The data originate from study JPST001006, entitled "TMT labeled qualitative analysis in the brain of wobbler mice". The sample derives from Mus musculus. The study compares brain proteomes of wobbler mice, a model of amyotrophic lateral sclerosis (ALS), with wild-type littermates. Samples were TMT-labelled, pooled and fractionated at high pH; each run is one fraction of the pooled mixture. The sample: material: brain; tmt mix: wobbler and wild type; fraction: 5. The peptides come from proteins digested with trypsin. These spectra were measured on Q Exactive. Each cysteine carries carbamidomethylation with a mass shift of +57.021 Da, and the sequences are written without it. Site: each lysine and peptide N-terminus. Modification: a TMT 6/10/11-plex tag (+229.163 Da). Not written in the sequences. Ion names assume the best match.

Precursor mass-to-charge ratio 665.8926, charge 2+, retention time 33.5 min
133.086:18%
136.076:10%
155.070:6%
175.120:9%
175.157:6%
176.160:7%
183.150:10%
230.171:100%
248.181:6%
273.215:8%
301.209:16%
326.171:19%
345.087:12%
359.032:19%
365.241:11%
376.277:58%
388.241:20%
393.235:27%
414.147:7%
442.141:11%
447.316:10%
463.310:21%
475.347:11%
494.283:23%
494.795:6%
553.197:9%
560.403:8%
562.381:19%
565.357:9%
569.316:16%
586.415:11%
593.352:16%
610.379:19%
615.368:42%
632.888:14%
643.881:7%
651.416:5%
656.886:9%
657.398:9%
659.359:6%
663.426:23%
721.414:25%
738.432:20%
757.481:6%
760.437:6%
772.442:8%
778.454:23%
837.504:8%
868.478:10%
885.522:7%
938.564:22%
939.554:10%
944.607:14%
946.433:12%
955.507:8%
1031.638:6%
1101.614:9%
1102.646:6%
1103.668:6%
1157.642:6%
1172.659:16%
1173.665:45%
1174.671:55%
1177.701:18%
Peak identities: y1 376.277 | y2 463.310 | y3 610.379 | y4 738.432 | y5 837.504 | y6 938.564 | b1 393.235 | b2 494.283 | b3 593.352 | b4 721.414 | b5 868.478 | b6 955.507 | a1 365.241 | a3 565.357 | p-H2O^2+ 656.886 | imm. Y 136.076 | cleaved tag 230.171
Top hit: YTVQFSK
Match confidence: confident
Competing matches: n/a
Molecular formula: C57[13C]8H101N11[15N]2O16 | Cleavages seen: 6 of 6 | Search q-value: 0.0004 | Species: Mus musculus